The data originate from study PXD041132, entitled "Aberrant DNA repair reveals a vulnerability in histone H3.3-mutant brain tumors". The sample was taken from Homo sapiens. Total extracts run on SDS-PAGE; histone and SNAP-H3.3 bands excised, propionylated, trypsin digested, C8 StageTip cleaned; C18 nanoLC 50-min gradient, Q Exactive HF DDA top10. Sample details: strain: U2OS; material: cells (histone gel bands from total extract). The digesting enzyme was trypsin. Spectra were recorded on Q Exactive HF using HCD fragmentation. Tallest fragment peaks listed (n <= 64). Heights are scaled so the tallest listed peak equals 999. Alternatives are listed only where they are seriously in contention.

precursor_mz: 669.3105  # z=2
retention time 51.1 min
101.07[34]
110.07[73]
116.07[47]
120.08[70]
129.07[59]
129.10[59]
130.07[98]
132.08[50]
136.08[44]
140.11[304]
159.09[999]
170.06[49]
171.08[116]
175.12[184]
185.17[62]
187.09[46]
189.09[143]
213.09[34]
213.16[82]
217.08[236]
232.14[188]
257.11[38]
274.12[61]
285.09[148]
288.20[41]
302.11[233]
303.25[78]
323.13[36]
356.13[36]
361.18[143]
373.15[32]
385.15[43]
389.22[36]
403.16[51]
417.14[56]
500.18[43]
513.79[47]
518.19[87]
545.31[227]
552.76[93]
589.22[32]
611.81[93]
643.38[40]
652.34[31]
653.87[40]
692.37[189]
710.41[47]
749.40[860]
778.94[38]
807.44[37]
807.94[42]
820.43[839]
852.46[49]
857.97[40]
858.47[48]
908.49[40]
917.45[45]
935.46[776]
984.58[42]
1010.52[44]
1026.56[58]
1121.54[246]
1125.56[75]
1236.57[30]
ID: TDWDAGFK(prop)EGR
Assignment confidence: 0.90
Other candidates: none
Chemical formula: C59H84N16O20; Monoisotopic mass: 1336.6048 Da; Error: +1.2 ppm; Cleavages seen: 10 of 10; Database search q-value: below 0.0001; Protein's organism: Homo sapiens; Neutral mass: 1336.606 Da
Annotation: 101.07 (int AG-CO), 120.08 (immonium F), 129.07 (int AG), 159.09 (immonium W), 175.12 (y1), 189.09 (a2), 217.08 (b2), 232.14 (y2), 274.12 (int DW-CO), 302.11 (int DW), 361.18 (y3), 373.15 (int WDA), 385.15 (b3-H2O), 389.22 (int GFK(prop)), 417.14 (int DWD), 500.18 (b4-H2O), 518.19 (b4), 545.31 (y4), 552.76 (y9-NH3^2), 589.22 (b5), 692.37 (y5), 749.40 (y6), 820.43 (y7), 917.45 (y8-H2O), 935.46 (y8), 1121.54 (y9), 1236.57 (y10)